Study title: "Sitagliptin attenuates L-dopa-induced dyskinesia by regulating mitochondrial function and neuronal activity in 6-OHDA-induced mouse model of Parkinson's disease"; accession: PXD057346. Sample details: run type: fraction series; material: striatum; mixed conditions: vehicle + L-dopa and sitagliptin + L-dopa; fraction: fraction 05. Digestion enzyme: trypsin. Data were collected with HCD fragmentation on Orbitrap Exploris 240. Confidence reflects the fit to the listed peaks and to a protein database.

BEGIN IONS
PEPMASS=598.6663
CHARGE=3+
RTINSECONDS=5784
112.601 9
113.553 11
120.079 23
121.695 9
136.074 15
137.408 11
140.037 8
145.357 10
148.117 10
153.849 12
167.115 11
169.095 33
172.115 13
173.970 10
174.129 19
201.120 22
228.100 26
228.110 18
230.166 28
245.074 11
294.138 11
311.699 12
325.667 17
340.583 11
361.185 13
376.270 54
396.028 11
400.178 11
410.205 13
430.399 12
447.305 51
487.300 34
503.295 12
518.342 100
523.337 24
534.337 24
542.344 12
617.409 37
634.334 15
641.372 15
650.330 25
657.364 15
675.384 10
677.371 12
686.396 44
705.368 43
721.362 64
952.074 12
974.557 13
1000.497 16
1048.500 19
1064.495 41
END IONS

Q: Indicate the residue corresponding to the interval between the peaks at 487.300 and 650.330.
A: A difference of 163.030 is observed; it matches methionine (M) with dioxidation, residue mass 163.030.

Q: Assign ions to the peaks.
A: whole tag at 230.166; y1 at 376.270; y2 at 447.305; b3 at 487.300; y3 at 518.342; y4 at 617.409; b4 at 650.330; b5 at 721.362; y7 at 974.557; b8 at 1064.495

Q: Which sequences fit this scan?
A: [+229.1629]-SLGM[+31.9898]AVEDLVAAK[+229.1629]
Confidence: 90%
Alternative assignments: nothing close

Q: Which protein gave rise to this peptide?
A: Ketimine reductase mu-crystallin (Crym, O54983), residues 291 to 303.

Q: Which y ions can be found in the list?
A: y1, y2, y3, y4 and y7.